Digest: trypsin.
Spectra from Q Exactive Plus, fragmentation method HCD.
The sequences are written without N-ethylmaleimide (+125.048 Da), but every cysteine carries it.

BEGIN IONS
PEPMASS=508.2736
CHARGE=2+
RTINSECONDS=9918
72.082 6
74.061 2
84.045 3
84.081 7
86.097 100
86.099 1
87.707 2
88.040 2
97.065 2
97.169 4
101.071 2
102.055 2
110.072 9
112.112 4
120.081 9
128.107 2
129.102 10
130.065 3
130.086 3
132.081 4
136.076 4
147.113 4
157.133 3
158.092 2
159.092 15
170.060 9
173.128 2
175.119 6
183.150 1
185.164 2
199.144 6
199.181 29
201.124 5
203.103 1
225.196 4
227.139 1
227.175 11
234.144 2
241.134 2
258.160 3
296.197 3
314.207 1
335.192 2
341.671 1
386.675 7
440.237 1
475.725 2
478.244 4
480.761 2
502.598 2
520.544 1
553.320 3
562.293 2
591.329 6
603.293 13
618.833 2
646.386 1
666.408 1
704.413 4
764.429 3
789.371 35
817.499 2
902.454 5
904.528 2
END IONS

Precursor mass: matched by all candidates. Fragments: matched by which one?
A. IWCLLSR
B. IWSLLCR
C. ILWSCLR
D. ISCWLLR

Choice C (ILWSCLR). For the b and y ions, the match counts are 2 for A, 2 for B, 5 for C and 3 for D.

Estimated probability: 0.90
Peak annotations:
175.119: y1
603.293: y4
789.371: y5
902.454: y6
227.175: b2
158.092: y1-NH3
386.675: y5-NH3²⁺
199.181: a2
86.097: Imm-L/I
159.092: Imm-W